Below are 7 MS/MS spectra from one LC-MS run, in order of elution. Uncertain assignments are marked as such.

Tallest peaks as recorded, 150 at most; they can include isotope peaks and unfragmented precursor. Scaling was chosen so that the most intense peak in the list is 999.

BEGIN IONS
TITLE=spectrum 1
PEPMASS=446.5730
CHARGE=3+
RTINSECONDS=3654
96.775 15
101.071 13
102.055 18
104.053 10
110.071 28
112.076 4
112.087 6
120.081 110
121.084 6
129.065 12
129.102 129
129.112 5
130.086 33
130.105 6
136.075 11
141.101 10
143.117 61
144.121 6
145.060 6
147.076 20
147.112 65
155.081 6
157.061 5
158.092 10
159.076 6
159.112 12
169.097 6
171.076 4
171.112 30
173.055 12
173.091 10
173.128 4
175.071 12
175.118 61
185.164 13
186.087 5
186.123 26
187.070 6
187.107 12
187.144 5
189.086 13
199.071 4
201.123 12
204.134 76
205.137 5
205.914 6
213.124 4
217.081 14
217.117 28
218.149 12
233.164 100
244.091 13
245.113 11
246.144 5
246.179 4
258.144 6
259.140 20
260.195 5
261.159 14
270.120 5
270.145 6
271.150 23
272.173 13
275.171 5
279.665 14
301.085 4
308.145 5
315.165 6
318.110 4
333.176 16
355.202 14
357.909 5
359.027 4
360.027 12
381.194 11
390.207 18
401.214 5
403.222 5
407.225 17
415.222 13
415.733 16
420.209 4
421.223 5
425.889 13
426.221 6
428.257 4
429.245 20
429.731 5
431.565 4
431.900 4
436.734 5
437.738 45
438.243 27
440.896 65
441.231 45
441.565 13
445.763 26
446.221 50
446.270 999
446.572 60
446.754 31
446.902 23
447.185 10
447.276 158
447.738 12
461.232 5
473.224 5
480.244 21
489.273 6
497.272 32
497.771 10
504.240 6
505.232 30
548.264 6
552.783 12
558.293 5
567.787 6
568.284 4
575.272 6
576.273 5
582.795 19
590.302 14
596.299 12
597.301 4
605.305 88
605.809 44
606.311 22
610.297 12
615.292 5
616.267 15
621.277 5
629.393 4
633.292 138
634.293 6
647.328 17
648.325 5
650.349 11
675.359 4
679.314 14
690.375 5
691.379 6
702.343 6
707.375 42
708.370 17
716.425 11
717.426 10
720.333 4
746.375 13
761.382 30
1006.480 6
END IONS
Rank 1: KSETK(+57.02)GGLFEGK
Assignment confidence: moderate
Annotated peaks: y1-H2O at 129.102 | imm. F at 120.081 | y11^2+ at 605.305 | y2 at 204.134 | y1 at 147.112 | precursor-NH3^3+ at 440.896 | precursor^3+ at 446.572 | precursor-NH3^3+ isotope at 441.231 | y8-H2O^2+ at 437.738 | y11^2+ isotope at 605.809 | y7 at 707.375 | y1-NH3 at 130.086 | y9^2+ at 497.272 | y8-H2O^2+ isotope at 438.243 | y2-H2O at 186.123 | precursor^3+ isotope at 446.902 | y11^2+ 2nd isotope at 606.311 | y4 at 480.244 | imm. E at 102.055 | y3 at 333.176 | precursor-NH3^3+ 2nd isotope at 441.565 | b11^2+ at 596.299 | y2-NH3 at 187.107 | y10-H2O^2+ at 552.783 | y6 at 650.349 | y9^2+ isotope at 497.771 | b3^2+ at 173.091 | y1-H2O isotope at 130.105 | y3-H2O at 315.165 | imm. F isotope at 121.084 | b10^2+ at 567.787 | b8^2+ at 429.731 | int. TK(+57.02)GG at 401.214 | y2 isotope at 205.137 | b8-NH3^2+ at 421.223 | b10^2+ isotope at 568.284

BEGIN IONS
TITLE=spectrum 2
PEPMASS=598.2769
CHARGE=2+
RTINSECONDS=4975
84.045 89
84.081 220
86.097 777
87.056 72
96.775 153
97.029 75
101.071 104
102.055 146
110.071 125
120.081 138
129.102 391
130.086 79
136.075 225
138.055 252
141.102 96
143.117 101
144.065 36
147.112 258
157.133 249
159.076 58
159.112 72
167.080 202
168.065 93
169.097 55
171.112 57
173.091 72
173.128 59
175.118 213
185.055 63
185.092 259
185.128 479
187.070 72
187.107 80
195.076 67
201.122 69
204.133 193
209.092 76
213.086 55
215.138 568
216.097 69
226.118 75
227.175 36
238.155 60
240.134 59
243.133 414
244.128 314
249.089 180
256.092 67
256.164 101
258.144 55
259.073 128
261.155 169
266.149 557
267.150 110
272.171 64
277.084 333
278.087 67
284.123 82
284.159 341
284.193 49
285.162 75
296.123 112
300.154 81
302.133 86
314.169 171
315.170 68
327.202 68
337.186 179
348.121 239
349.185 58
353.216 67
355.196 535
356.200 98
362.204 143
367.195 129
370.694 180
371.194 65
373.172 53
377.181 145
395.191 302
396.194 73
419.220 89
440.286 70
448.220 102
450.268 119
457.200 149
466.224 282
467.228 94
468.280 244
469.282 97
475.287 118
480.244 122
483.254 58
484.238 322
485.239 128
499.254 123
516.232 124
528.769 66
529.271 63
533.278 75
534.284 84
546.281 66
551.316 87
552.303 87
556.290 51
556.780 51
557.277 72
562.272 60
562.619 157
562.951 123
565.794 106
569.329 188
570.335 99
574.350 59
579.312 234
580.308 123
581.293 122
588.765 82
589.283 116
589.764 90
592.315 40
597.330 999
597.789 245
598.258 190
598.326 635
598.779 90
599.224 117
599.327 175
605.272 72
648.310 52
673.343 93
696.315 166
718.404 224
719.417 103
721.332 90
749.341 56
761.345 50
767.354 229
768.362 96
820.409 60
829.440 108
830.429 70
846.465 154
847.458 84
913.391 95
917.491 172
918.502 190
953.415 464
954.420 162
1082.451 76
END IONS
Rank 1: LEGEAN(+0.98)DYVGK
Assignment confidence: very strong
Annotated peaks: imm. L/I at 86.097 | a2 at 215.138 | y9 at 953.415 | b2 at 243.133 | y1-H2O at 129.102 | y1 at 147.112 | y7 at 767.354 | imm. Y at 136.075 | imm. K-NH3 at 84.081 | y2 at 204.133 | y6 at 696.315 | y9 isotope at 954.420 | imm. E at 102.055 | y5 at 581.293 | y7 isotope at 768.362 | precursor-NH3^2+ at 589.764 | imm. E-H2O at 84.045 | b3 at 300.154 | y2-NH3 at 187.107 | y1-NH3 at 130.086 | y10 at 1082.451 | y7-H2O at 749.341

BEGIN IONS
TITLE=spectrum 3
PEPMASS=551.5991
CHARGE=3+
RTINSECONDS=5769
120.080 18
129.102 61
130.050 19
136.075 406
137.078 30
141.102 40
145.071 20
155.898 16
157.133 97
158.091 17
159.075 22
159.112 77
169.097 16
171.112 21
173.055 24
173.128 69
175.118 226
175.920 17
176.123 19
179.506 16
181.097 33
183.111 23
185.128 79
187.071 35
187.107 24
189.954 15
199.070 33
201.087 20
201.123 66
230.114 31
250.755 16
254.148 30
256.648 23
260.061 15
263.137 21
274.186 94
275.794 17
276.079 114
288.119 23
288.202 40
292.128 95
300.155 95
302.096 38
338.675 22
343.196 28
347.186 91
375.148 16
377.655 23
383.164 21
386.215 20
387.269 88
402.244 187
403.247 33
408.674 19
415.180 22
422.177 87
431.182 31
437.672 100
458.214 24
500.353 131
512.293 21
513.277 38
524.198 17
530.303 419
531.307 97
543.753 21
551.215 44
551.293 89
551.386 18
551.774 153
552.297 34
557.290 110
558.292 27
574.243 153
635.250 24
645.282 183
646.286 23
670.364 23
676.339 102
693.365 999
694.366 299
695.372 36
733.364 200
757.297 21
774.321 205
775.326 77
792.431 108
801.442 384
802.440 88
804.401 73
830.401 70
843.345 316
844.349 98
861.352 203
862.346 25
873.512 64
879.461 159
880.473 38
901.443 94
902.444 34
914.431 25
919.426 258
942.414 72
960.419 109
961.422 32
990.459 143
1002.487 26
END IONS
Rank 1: K(+57.02)ESGDAESVYQQVR
Assignment confidence: very weak
Alternatives: KE(+57.02)SGDAESVYQQVR [very weak]; (+57.02)-KESGDAESVYQQVR [very weak]; KESGD(+57.02)AESVYQQVR [very weak]
Annotated peaks under the best match: y5 at 693.365 | y4 at 530.303 | imm. Y at 136.075 | b8-H2O at 843.345 | y5 isotope at 694.366 | y1 at 175.118 | b7 at 774.321 | b8 at 861.352 | y3 at 402.244 | b6 at 645.282 | y7 at 879.461 | b5 at 574.243 | b9 at 960.419 | y6 at 792.431 | y5-NH3 at 676.339 | b8-H2O isotope at 844.349 | y4 isotope at 531.307 | int. YQ at 292.128 | y2 at 274.186 | y5^2+ at 347.186 | b8-H2O^2+ at 422.177 | int. SV-CO at 159.112 | b7 isotope at 775.326 | b9-H2O at 942.414 | y4-NH3 at 513.277 | y5 2nd isotope at 695.372 | int. DA at 187.071 | y3 isotope at 403.247 | b9 isotope at 961.422 | b4^2+ at 230.114 | b8^2+ at 431.182 | imm. Y isotope at 137.078 | int. SV at 187.107 | int. GD at 173.055 | int. AES at 288.119 | b6 isotope at 646.286 | int. DA-CO at 159.075 | y5-NH3^2+ at 338.675 | int. VY at 263.137 | y4-H2O at 512.293 | b7-NH3 at 757.297 | int. AE at 201.087 | y1 isotope at 176.123 | y1-NH3 at 158.091 | int. SV-H2O at 169.097

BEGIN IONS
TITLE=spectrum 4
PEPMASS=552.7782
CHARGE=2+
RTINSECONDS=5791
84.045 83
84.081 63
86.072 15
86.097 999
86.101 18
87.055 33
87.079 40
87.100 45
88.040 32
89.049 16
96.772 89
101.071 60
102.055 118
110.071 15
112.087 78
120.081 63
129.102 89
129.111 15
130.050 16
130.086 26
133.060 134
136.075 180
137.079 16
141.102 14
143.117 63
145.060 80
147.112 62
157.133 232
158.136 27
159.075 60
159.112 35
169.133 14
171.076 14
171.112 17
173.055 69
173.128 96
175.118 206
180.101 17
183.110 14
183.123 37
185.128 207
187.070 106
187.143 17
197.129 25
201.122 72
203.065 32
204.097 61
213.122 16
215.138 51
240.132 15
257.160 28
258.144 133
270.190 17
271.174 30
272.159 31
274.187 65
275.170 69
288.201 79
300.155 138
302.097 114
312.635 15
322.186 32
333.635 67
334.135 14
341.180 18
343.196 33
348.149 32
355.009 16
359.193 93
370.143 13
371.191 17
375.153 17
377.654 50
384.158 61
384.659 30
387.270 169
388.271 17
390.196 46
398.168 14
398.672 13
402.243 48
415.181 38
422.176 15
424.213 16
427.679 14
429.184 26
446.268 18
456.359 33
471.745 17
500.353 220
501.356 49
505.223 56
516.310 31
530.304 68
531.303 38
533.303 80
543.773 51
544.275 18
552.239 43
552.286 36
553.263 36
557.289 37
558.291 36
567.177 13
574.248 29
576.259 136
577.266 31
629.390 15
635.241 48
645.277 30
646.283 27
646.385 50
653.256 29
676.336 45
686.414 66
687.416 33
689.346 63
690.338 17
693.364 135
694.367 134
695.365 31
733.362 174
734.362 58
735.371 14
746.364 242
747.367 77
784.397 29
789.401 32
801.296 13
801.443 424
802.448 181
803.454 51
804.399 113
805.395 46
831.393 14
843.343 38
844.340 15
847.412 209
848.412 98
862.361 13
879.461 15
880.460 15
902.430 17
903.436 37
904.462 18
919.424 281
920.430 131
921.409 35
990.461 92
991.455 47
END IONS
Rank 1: LADAGC(+57.02)EIVR picked at isotope +1
Assignment confidence: very strong
Annotated peaks: imm. L/I at 86.097 | y8 at 919.424 | a2 at 157.133 | b2 at 185.128 | y1 at 175.118 | y6 at 733.362 | y3 at 387.270 | b3 at 300.155 | y8 isotope at 920.430 | imm. E at 102.055 | y7 at 804.399 | y9 at 990.461 | imm. E-H2O at 84.045 | imm. R-NH3 at 112.087 | y2 at 274.187 | y6 isotope at 734.362 | y9 isotope at 991.455 | y7 isotope at 805.395 | y5 at 676.336 | a4 at 343.196 | imm. D at 88.040 | y4 at 516.310 | a3 at 272.159 | y2-NH3 at 257.160 | a2 isotope at 158.136 | b4 at 371.191 | y3 isotope at 388.271 | imm. R at 129.111 | y6 2nd isotope at 735.371

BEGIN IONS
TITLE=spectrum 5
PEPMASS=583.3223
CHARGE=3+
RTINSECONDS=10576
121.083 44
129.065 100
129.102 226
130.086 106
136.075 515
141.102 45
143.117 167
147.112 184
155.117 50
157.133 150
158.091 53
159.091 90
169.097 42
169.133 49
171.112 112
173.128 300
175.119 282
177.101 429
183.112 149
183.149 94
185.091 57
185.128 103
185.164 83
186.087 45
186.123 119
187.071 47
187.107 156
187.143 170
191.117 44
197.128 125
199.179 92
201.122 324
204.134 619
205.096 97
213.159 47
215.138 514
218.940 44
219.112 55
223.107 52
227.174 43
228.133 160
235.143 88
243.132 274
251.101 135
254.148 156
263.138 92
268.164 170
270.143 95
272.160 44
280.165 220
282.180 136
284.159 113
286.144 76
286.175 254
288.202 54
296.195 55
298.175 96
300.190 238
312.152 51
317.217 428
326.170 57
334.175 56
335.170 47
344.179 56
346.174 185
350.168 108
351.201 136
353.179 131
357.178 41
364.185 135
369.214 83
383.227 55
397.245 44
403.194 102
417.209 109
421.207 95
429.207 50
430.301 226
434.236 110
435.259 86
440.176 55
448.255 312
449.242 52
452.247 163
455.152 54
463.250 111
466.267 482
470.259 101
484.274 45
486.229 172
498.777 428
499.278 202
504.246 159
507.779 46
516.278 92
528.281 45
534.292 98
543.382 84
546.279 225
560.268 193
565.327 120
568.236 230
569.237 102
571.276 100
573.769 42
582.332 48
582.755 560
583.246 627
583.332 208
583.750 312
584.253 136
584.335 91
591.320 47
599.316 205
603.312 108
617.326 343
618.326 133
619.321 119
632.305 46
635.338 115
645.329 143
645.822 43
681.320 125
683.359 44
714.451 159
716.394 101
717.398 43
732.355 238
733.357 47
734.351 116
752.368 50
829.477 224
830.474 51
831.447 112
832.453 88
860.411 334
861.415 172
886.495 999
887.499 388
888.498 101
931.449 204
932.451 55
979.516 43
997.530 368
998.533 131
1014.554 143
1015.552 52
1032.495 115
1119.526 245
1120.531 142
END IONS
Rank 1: LSYVATVQGN(+0.98)GNLLIGK
Assignment confidence: very strong
Annotated peaks: y9 at 886.495 | y2 at 204.134 | imm. Y at 136.075 | y3 at 317.217 | y9 isotope at 887.499 | y10-NH3 at 997.530 | b6-H2O at 617.326 | b2 at 201.122 | a2 at 173.128 | y3-NH3 at 300.190 | y4 at 430.301 | y1-H2O at 129.102 | y8 at 829.477 | b3-H2O at 346.174 | y1 at 147.112 | y7 at 714.451 | y2-NH3 at 187.107 | int. VAT-H2O at 254.148 | b2-H2O at 183.112 | y10 at 1014.554 | b3 at 364.185 | b6-H2O isotope at 618.326 | y10-NH3 isotope at 998.533 | y2-H2O at 186.123 | b6 at 635.338 | b4 at 463.250 | int. SYV at 350.168 | y1-NH3 at 130.086 | b7-H2O at 716.394 | y9 2nd isotope at 888.498 | b5 at 534.292 | int. SYVA at 421.207 | b5-H2O at 516.278 | a4 at 435.259 | y5 at 543.382 | int. YVA at 334.175 | y10 isotope at 1015.552 | y8 isotope at 830.474 | y10^2+ at 507.779 | int. VAT at 272.160 | b7-H2O isotope at 717.398

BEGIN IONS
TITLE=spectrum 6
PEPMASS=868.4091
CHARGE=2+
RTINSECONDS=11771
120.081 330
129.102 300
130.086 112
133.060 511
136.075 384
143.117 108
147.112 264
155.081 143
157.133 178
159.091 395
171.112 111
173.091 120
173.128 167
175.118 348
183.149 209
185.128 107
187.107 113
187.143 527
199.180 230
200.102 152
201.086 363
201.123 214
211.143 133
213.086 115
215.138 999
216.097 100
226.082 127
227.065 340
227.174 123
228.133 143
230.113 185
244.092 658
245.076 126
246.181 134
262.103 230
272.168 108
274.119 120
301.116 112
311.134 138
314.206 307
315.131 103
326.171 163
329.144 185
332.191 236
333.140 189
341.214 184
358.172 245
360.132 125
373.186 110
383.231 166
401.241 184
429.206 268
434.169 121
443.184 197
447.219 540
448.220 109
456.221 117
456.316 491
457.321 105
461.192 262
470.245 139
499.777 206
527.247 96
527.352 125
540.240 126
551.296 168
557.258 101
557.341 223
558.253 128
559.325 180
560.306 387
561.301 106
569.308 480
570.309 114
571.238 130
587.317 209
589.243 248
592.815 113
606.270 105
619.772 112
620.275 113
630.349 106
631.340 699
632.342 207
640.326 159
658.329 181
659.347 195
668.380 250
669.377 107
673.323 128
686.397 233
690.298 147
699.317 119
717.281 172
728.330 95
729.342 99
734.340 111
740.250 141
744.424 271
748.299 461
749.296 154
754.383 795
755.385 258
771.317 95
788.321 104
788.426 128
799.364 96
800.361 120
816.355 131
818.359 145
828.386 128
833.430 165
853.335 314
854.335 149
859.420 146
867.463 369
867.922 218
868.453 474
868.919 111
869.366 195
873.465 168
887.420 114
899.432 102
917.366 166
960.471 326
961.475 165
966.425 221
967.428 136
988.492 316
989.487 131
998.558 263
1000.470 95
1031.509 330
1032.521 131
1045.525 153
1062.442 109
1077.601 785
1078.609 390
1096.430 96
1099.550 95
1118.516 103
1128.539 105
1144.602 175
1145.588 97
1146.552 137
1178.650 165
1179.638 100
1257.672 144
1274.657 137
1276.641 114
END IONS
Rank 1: TLVSWVC(+57.02)AQTQQAEN picked at isotope +1
Assignment confidence: very strong
Annotated peaks: b2 at 215.138 | y2-H2O at 244.092 | a2 at 187.143 | y1 at 133.060 | b5-H2O at 569.308 | imm. W at 159.091 | b3 at 314.206 | int. AQTQ at 429.206 | y4 at 461.192 | b6-H2O at 668.380 | int. QTQ at 358.172 | y2 at 262.103 | b5 at 587.317 | y4-H2O at 443.184 | y3 at 333.140 | int. QAE at 329.144 | b4 at 401.241 | a5 at 559.325 | b4-H2O at 383.231 | y6 at 690.298 | y7 at 818.359 | int. QAE-H2O at 311.134 | b10 at 1146.552 | y5-H2O at 571.238 | y2-NH3 at 245.076 | int. C(+57.02)AQ at 360.132 | b5-H2O isotope at 570.309 | int. VSW at 373.186 | b6-H2O isotope at 669.377 | b10-H2O at 1128.539 | y3-H2O at 315.131 | b8-H2O at 899.432

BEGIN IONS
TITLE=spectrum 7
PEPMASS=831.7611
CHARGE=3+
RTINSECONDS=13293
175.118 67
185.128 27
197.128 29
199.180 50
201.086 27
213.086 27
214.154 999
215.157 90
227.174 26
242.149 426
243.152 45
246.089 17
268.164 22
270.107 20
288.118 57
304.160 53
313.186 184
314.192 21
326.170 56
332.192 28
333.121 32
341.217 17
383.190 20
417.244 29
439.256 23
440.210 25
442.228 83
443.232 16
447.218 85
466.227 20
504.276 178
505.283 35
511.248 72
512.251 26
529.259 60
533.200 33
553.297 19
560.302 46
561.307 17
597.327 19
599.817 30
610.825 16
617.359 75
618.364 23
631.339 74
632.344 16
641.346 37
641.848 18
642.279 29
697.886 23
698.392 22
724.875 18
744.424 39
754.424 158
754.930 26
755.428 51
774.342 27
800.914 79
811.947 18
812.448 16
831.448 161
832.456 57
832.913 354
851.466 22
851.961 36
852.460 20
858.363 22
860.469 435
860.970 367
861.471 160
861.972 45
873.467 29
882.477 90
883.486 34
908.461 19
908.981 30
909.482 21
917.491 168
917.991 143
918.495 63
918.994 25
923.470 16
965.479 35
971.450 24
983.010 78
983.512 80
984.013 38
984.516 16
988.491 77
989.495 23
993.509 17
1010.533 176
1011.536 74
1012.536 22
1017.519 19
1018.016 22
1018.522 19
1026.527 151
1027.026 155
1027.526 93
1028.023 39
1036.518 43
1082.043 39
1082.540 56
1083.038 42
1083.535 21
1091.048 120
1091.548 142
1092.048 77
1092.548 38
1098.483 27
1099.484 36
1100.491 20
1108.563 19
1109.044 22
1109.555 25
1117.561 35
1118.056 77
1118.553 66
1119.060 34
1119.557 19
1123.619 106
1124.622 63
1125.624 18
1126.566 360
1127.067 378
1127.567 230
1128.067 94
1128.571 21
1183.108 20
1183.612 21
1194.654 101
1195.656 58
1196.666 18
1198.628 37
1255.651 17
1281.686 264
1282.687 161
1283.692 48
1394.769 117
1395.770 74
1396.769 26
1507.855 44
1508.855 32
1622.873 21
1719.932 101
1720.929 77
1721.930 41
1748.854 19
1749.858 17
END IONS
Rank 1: (+57.02)-ALAESMNPDLLSAIQQHISIER
Assignment confidence: strong
Annotated peaks: a2 at 214.154 | y15^2+ at 860.469 | b2 at 242.149 | y20^2+ isotope at 1127.067 | y15^2+ isotope at 860.970 | y20^2+ at 1126.566 | y11 at 1281.686 | y20^2+ 2nd isotope at 1127.567 | b3 at 313.186 | y4 at 504.276 | y8 at 1010.533 | y16^2+ at 917.491 | y11 isotope at 1282.687 | y15^2+ 2nd isotope at 861.471 | y6 at 754.424 | y18^2+ isotope at 1027.026 | y18^2+ at 1026.527 | y16^2+ isotope at 917.991 | y19^2+ isotope at 1091.548 | y19^2+ at 1091.048 | y12 at 1394.769 | y9 at 1123.619 | y10 at 1194.654 | y15 at 1719.932 | y20^2+ 3rd isotope at 1128.067 | y18^2+ 2nd isotope at 1027.526 | y7 at 882.477 | a2 isotope at 215.157 | b4 at 442.228 | y17^2+ isotope at 983.512 | y17^2+ at 983.010 | y15 isotope at 1720.929 | y20-NH3^2+ at 1118.056 | y19^2+ 2nd isotope at 1092.048 | y5 at 617.359 | y8 isotope at 1011.536 | y12 isotope at 1395.770 | b5-H2O at 511.248 | y1 at 175.118 | y20-NH3^2+ isotope at 1118.553 | y9 isotope at 1124.622 | y16^2+ 2nd isotope at 918.495 | b5 at 529.259 | y10 isotope at 1195.656 | int. AES at 288.118 | y19-H2O^2+ isotope at 1082.540 | int. PDL at 326.170 | y2 at 304.160 | y6 isotope at 755.428 | int. LL-CO at 199.180 | y11 2nd isotope at 1283.692 | b2 isotope at 243.152 | y15^2+ 3rd isotope at 861.972 | y13 at 1507.855 | y19-H2O^2+ 2nd isotope at 1083.038 | y15 2nd isotope at 1721.930 | y19-H2O^2+ at 1082.043 | y18^2+ 3rd isotope at 1028.023 | y17^2+ 2nd isotope at 984.013 | y19^2+ 3rd isotope at 1092.548 | y11^2+ at 641.346 | y15-NH3^2+ at 851.961 | y4 isotope at 505.283 | y20-H2O^2+ at 1117.561 | y20-NH3^2+ 2nd isotope at 1119.060 | y7 isotope at 883.486 | y13 isotope at 1508.855 | int. SMN at 333.121 | y16-NH3^2+ at 908.981 | y3 at 417.244 | int. LA at 185.128 | b7 at 774.342 | int. AE at 201.086 | int. PD at 213.086 | b5-H2O isotope at 512.251 | int. LL at 227.174 | y12 2nd isotope at 1396.769 | int. NPDL at 440.210 | y16^2+ 3rd isotope at 918.994 | int. PDLL at 439.256 | y12^2+ at 697.886 | y5 isotope at 618.364 | y8 2nd isotope at 1012.536 | y15-H2O^2+ at 851.466 | y18-H2O^2+ isotope at 1018.016 | y12^2+ isotope at 698.392 | y21^2+ isotope at 1183.612 | b3 isotope at 314.192 | y14 at 1622.873 | y19-H2O^2+ 3rd isotope at 1083.535 | y16-NH3^2+ isotope at 909.482 | y21^2+ at 1183.108 | y15-NH3^2+ isotope at 852.460 | int. AES-H2O at 270.107 | y20-NH3^2+ 3rd isotope at 1119.557 | y18-H2O^2+ 2nd isotope at 1018.522 | y18-H2O^2+ at 1017.519 | y11^2+ isotope at 641.848 | y14^2+ at 811.947 | y10 2nd isotope at 1196.666 | y9 2nd isotope at 1125.624 | int. MN at 246.089 | y8-NH3 at 993.509 | y14^2+ isotope at 812.448 | b4 isotope at 443.232 | y17^2+ 3rd isotope at 984.516

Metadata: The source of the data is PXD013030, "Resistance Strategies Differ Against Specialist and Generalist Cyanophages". Sample details: organism: Synechococcus; treatment: cyanophage infection. Peptides were generated by digestion with trypsin. Instrument: Q Exactive (fragmentation by HCD).